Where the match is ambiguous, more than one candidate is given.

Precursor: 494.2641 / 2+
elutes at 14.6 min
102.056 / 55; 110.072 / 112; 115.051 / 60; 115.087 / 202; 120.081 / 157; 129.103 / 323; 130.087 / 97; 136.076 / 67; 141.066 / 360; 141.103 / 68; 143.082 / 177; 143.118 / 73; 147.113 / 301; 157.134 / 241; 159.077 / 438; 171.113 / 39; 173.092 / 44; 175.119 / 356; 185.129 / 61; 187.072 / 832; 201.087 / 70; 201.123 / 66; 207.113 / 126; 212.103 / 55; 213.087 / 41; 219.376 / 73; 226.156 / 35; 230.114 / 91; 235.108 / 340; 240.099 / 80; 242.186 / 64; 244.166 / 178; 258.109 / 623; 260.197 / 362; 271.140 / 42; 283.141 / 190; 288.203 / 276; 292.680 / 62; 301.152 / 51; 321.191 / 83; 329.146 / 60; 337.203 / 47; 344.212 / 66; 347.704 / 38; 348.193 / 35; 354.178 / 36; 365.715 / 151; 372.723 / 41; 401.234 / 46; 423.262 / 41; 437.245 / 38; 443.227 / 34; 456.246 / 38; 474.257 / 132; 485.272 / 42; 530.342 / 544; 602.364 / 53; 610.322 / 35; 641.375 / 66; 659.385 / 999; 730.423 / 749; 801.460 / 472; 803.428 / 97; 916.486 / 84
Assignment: ADAAEK[+114.0429]IR (high)
PTMs: a diglycine remnant of ubiquitin on K6
Chemical formula: C40H70N14O15
Monoisotopic mass: 986.5145 Da
Bonds covered: 7 of 7
Protein's organism: Homo sapiens
Precursor neutral mass: 986.514 Da
Order not shown by the fragments: none
Marked peaks: 175.119: y1; 288.203: y2; 530.342: y3; 659.385: y4; 730.423: y5; 365.715: y5²⁺; 801.460: y6; 401.234: y6²⁺; 916.486: y7; 187.072: b2; 258.109: b3; 329.146: b4; 641.375: y4-H2O; 321.191: y4-H2O²⁺; 240.099: b3-H2O; 159.077: a2; 230.114: a3; 301.152: a4; 115.087: AA-CO internal; 143.082: AA internal; 173.092: AE-CO internal; 201.087: AE internal; 443.227: AEK[+114.0429] internal; 485.272: EK[+114.0429]I internal; 102.056: imm(E)

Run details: Species of origin: Homo sapiens. Recorded for this sample: strain: U2OS; material: cells; treatment: MG132 (proteasome inhibitor); dose: 10 µM; time: 4 h; medium: DMEM with 10% fetal bovine serum; extract: diGly (K-ε-GG) antibody enrichment; fraction: pool P1. Digestion was done with trypsin. The mass spectrometer used was Q Exactive, with HCD as the fragmentation method.